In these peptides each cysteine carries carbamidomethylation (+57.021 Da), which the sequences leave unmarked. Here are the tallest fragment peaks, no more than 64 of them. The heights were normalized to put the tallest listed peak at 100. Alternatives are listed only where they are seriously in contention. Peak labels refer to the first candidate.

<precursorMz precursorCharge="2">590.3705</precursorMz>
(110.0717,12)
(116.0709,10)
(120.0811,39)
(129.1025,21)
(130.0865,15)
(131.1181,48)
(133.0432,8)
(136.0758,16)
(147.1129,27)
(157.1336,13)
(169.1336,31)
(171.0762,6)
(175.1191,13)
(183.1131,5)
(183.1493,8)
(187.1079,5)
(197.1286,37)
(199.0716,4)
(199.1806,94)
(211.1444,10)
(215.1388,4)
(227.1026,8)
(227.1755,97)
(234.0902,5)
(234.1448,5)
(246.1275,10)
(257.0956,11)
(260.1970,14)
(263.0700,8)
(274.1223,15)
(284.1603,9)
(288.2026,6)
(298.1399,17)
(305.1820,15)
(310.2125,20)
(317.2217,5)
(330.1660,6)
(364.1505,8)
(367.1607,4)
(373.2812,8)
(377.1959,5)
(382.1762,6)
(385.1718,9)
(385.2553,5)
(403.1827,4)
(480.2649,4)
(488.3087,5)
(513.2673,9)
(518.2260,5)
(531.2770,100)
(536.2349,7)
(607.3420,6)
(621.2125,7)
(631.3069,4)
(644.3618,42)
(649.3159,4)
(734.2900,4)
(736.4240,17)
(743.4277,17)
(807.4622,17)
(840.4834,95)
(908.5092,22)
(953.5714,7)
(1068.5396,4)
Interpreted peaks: y1 +K = 147.1129 | y2 +S = 234.1448 | y3 +A = 305.1820 | y5 +PE = 531.2770 | y6 +L = 644.3618 | y7 +V = 743.4277 | y8 +P = 840.4834 | y9 +L = 953.5714 | b2 +LL = 227.1755 | y1-H2O = 129.1025 | y1-NH3 = 130.0865 | y5-H2O = 513.2673 | a2 = 199.1806 | int(PV-CO) = 169.1336 | int(LP-CO) = 183.1493 | int(PV) = 197.1286 | int(LP) = 211.1444 | int(PE) = 227.1026 | int(PEA) = 298.1399 | int(LPV) = 310.2125 | int(PEAS) = 385.1718 | int(PVLPEA) = 607.3420
Plausible peptides: {"LLLPVLPEASK": 0.99}
Theoretical neutral mass: 1178.7275 Da | Mass error: -0.9 ppm | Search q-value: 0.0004 | Measured neutral mass: 1178.726 Da | Termini: one end was not made by the enzyme | Residues whose order the peaks leave open: P7-E8

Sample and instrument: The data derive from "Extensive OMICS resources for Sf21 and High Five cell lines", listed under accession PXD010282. The study covers Spodoptera frugiperda and Trichoplusia ni. Experimental condition: strain: Sf21; material: cells; extract: tryptic peptides, high pH reversed-phase prefractionated; method: MaxQuant Andromeda peak list, HCD FTMS. The proteins had been digested by trypsin. Fragment m/z values are singly charged equivalents where a charge could be assigned, and as recorded otherwise.